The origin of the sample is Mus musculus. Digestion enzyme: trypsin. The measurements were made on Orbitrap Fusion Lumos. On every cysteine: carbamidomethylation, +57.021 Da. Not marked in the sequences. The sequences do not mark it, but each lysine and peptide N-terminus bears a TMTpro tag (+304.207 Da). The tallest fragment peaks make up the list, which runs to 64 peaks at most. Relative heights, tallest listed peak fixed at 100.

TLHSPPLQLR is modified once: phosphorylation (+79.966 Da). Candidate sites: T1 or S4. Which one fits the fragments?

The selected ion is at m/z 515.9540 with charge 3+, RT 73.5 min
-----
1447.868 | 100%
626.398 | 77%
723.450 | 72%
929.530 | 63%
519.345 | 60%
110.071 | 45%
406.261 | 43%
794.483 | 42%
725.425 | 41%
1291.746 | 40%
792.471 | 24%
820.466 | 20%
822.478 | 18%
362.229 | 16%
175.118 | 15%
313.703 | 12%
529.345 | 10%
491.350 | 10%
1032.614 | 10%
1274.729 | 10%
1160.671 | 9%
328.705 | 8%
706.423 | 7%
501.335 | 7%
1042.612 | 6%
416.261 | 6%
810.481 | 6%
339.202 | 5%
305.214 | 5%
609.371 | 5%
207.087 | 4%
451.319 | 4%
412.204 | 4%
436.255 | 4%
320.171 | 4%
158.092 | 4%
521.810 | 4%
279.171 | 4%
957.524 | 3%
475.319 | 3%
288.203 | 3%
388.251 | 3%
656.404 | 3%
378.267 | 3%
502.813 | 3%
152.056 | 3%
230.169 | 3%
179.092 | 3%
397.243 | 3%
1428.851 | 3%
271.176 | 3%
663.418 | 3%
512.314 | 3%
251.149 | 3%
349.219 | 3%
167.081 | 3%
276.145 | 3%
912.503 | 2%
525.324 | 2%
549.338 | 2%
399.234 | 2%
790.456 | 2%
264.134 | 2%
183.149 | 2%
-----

b3++ at 328.705, b1 at 406.261 and b2 at 519.345 can be matched with the modification on S4, but not with it on T1. The site is S4, and the peptide is written TLHS(ph)PPLQLR.

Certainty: 0.99
Ions assigned: y5 626.398, y6 723.450, y8-H3PO4 929.530, b2 519.345, immonium H 110.071, b1 406.261, b4-H3PO4 725.425, y7-H3PO4 792.471, b5-H3PO4 822.478, y6++ 362.229, y1 175.118, y5++ 313.703, y4 529.345, a2 491.350, b7-H3PO4 1032.614, b8-H3PO4 1160.671, b3++ 328.705, y6-NH3 706.423, b2-H2O 501.335, y9-H3PO4 1042.612, y3 416.261, PLQ internal 339.202, whole tag 305.214, y5-NH3 609.371, b4++ 412.204, PPLQ internal 436.255, y1-NH3 158.092, y9-H3PO4++ 521.810, y2 288.203, b3 656.404, a1 378.267, y2-NH3 271.176, y4-NH3 512.314, LH internal 251.149, PPLQL internal 549.338, y3-NH3 399.234